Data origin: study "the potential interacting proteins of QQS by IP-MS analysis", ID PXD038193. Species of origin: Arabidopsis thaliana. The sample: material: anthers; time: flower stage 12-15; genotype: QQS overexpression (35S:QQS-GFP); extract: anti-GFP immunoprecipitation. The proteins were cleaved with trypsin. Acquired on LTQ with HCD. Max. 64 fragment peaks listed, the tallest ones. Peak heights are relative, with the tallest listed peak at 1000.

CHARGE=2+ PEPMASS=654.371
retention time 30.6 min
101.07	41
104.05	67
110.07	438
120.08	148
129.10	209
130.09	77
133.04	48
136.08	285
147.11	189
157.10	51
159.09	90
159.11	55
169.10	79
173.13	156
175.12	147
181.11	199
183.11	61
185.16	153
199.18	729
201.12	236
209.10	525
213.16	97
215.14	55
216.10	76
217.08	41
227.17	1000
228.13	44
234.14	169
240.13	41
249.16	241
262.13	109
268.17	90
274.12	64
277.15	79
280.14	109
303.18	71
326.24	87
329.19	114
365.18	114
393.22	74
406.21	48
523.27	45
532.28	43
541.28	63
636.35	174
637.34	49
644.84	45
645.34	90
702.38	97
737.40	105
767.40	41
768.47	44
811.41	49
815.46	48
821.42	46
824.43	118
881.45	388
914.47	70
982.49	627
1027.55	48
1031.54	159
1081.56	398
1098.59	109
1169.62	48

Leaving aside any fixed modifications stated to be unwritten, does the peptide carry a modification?
Nope.

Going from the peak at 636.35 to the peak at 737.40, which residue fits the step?
The match is threonine (T): gap 101.05, residue mass 101.05.

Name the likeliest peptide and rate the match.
{"ILVTGSTGYLGAR": "99%"}

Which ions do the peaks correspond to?
175.12 y1, 303.18 y3, 636.35 y6, 737.40 y7, 824.43 y8, 881.45 y9, 982.49 y10, 1081.56 y11, 541.28 y11++, 227.17 b2, 326.24 b3, 532.28 y11-H2O++, 199.18 a2, 173.13 int(VT-CO), 183.11 int(VT-H2O), 185.16 int(LV-CO), 201.12 int(VT), 213.16 int(LV), 249.16 int(YL-CO), 277.15 int(YL), 136.08 Imm-Y
Likely interfering peptide: HAALFTSTIMSK, 2+, precursor 653.85. Ions: 147.11 y1, 209.10 b2, 234.14 y2, 280.14 b3, 365.18 y3, 393.22 b4, 767.40 y7, 914.47 y8, 1027.55 y9, 1098.59 y10, 1169.62 y11